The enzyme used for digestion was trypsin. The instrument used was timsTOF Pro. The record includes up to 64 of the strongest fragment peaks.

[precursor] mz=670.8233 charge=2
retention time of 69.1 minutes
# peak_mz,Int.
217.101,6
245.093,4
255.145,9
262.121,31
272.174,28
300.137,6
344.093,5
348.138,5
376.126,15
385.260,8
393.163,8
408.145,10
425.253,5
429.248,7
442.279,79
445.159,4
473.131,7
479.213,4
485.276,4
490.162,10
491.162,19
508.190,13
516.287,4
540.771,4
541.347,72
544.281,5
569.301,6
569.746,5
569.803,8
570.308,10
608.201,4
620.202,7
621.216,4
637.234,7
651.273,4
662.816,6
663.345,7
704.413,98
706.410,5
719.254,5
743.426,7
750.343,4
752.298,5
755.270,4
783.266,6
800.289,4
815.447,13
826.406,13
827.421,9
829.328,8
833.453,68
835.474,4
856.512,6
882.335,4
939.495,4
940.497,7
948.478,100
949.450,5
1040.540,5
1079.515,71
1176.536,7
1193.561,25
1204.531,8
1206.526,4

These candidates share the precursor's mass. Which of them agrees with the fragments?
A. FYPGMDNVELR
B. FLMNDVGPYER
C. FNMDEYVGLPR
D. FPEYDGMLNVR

Option C.

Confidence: very high
Annotated peaks:
y2	272.174
y3	385.260
y4	442.279
y5	541.347
y6	704.413
y7	833.453
y8	948.478
y9	1079.515
y10	1193.561
b2	262.121
b3	393.163
b4	508.190
b5	637.234
b6	800.289
y2-NH3	255.145
y4-NH3	425.253
y7-H2O	815.447
y10-NH3	1176.536
b2-NH3	245.093
b3-NH3	376.126
b4-NH3	491.162
b5-NH3	620.202
b6-NH3	783.266
b7-NH3	882.335
int(DEY)	408.145
int(NMDE)	490.162